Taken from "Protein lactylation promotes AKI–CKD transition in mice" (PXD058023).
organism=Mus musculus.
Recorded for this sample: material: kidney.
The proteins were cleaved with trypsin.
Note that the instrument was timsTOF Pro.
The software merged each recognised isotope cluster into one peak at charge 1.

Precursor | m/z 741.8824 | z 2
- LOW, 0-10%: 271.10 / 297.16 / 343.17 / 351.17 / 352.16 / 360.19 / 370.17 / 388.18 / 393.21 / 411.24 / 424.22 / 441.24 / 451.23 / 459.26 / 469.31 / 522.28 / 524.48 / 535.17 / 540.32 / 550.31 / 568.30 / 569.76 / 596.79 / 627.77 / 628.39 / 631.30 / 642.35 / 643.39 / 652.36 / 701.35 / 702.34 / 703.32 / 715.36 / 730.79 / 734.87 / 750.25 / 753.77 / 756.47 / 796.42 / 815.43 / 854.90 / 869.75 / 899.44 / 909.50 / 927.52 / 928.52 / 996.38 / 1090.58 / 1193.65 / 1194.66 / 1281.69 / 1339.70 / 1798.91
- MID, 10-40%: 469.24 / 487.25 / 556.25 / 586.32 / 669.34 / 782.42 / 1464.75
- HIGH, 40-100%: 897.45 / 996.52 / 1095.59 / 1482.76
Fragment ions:
parent 1482.76
y7 996.52
y8 1095.59
y6 897.45
y4 669.34
y3 556.25
b7 586.32
b6 487.25
y5 782.42
b6-H2O 469.24
b7-H2O 568.30
b5-H2O 370.17
b10 M+1 928.52
b10 927.52
y9 1194.66
a6 459.26
b5 388.18
b4-H2O 271.10
b11 1090.58
a5 360.19
b10-H2O 909.50
b8 701.35
y10 1281.69
b9-H2O 796.42
Sequence: GSGSVVVDLLYW[+31.9898]R
How sure: fairly confident
Molecular formula: C67H103N17O21
Mass error: -0.8 ppm
Explained intensity: 81%
Cleavages seen: 9 of 12
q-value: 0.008
Protein match: Isoform B of Reticulon-4 (Rtn4, Q99P72-5)
Organism: Mus musculus
Residues the ladder does not order: G1-G3, W12-R13